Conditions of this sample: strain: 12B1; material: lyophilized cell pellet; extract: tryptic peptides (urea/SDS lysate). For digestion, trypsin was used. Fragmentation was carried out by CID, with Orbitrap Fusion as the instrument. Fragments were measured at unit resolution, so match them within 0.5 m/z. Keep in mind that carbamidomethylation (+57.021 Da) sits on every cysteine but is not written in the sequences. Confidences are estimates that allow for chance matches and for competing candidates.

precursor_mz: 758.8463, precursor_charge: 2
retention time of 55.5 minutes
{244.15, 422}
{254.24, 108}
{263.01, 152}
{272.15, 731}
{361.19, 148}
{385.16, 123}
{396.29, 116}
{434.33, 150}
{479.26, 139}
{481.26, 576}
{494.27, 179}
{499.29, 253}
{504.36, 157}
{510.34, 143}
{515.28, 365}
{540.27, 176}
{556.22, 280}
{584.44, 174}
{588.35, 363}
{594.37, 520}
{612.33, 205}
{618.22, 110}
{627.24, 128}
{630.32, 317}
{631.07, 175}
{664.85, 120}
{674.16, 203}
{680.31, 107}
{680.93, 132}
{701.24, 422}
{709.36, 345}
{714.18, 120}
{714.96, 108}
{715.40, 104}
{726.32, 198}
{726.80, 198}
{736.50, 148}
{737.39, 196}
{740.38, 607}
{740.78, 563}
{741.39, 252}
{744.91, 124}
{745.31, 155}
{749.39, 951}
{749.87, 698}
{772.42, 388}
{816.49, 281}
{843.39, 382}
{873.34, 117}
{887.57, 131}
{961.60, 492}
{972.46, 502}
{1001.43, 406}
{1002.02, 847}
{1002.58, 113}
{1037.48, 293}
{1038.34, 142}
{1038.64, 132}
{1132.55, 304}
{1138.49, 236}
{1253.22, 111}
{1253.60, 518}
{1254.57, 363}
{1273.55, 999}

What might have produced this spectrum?
AAELCEAAADGDVPK (0.99)

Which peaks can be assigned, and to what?
515.28 = y5 | 630.32 = y6 | 701.24 = y7 | 772.42 = y8 | 843.39 = y9 | 972.46 = y10 | 1132.55 = y11 | 272.15 = b3 | 385.16 = b4 | 674.16 = b6 | 745.31 = b7 | 816.49 = b8 | 1273.55 = b13 | 612.33 = y6-H2O | 244.15 = y2 or a3 | 749.39 = p-H2O 2+

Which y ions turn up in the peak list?
y5, y6, y7, y8, y9, y10 and y11.